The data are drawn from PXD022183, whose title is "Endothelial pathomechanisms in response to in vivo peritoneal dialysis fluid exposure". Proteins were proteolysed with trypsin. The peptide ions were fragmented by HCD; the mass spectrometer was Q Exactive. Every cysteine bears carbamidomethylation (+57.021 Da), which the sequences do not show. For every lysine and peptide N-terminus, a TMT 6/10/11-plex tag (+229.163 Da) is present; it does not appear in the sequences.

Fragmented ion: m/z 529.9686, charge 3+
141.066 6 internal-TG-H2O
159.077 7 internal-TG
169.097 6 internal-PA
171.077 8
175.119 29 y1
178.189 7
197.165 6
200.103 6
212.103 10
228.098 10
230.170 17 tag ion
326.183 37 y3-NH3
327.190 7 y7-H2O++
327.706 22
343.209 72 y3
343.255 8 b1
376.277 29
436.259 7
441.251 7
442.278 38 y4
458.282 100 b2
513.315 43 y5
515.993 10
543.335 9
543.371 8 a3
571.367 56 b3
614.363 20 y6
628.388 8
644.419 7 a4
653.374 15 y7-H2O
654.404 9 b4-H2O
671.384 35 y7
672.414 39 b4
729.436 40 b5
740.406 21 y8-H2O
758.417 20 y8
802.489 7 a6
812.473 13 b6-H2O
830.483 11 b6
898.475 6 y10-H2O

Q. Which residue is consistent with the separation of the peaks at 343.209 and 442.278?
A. The difference is 99.069, which corresponds to valine (V), residue mass 99.068.

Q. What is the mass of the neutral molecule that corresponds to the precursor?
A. 1586.884 Da [(m/z − 1.00728) × 3].

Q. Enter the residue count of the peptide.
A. Number of residues: 14.

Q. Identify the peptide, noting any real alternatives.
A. LDLTGTSGTAVPAR (99%)